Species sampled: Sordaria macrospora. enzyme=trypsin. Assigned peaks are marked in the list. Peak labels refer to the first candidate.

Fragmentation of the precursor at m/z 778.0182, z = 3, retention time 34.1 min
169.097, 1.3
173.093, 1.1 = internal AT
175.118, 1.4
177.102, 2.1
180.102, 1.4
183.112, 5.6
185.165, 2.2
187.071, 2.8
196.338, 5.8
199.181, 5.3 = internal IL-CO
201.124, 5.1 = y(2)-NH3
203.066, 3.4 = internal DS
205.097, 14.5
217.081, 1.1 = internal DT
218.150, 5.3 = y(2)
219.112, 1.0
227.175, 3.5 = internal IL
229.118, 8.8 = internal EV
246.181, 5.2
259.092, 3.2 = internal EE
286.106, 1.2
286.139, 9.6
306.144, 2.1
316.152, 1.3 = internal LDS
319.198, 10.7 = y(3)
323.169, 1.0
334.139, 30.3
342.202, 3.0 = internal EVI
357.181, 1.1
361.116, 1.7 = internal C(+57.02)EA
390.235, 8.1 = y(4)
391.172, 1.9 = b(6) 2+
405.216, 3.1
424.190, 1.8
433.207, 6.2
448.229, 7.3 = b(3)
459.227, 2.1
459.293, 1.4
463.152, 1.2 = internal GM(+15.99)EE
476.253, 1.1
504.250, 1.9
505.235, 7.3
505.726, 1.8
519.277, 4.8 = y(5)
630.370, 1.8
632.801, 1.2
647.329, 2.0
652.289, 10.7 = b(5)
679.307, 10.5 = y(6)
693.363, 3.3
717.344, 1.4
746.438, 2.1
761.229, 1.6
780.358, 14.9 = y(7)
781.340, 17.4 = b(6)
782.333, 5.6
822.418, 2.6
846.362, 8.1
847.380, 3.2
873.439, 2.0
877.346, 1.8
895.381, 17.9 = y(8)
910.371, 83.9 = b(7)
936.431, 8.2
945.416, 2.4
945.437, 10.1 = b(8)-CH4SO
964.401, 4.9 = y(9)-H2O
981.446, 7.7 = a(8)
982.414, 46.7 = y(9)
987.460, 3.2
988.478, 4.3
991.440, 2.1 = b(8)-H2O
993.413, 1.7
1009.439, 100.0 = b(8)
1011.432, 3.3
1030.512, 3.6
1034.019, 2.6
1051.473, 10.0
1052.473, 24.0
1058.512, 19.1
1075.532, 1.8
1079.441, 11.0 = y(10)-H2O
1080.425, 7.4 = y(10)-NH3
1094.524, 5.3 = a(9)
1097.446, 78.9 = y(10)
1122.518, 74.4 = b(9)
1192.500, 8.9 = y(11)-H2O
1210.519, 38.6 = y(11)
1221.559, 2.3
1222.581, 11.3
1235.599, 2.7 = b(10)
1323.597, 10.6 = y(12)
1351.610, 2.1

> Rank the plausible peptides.
RYQGM(+15.99)EEVILDSDTC(+57.02)EATAK, probability 99%

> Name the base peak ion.
For m/z 1009.439, the assignment is b(8): the first 8 residues (RYQGMEEV), charge 1+.

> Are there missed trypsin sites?
Yes, 1; the enzyme did not cut after R1.

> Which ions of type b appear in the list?
b3, b5, b6, b7, b8, b9 and b10.